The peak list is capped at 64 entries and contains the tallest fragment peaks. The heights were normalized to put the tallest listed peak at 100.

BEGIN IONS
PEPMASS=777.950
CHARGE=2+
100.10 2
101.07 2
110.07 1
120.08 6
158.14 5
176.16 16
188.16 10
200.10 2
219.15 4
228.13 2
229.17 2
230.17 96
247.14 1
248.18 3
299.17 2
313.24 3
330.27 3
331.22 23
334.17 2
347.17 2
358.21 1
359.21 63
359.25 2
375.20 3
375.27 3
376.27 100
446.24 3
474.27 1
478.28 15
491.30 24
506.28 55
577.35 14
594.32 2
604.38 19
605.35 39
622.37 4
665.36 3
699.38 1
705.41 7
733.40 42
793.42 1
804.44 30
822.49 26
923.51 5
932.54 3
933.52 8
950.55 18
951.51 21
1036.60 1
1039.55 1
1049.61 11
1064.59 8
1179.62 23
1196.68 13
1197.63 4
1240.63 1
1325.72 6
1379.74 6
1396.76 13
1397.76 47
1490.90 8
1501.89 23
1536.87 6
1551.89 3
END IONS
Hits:
- (tmt)-EFVQAFLDK(tmt) (0.99)
PTMs: a TMT 6/10/11-plex tag on the N-terminus and a TMT 6/10/11-plex tag on K9
Monoisotopic mass: 1553.8859 Da
Share of listed intensity explained: 79%
Bond coverage: 8 of 8
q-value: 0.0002
Neutral mass: 1553.885 Da
Residues the ladder does not order: none
Fragment ions:
101.07  Imm-Q
120.08  Imm-F
200.10  internal-QA
219.15  internal-FV-CO
228.13  internal-VQ
230.17  whole tag
247.14  internal-FV
299.17  internal-VQA
331.22  a1+
347.17  internal-QAF
359.21  b1+
359.25  y1-NH3+
375.20  internal-FVQ
376.27  y1+
446.24  internal-FVQA
474.27  y2-NH3+
478.28  a2+
491.30  y2+
506.28  b2+
577.35  a3+
604.38  y3+
605.35  b3+
705.41  a4+
733.40  b4+
804.44  b5+
822.49  y5+
923.51  a6+
932.54  y6-H2O+
933.52  y6-NH3+
950.55  y6+
951.51  b6+
1036.60  a7+
1049.61  y7+
1064.59  b7+
1179.62  b8+
1196.68  y8+

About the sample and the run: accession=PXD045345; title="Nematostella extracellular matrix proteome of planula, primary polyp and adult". Taxonomy: Nematostella vectensis. The sample: material: decellularized mesoglea (extracellular matrix). The enzyme used for digestion was trypsin. Instrument of acquisition: Q Exactive.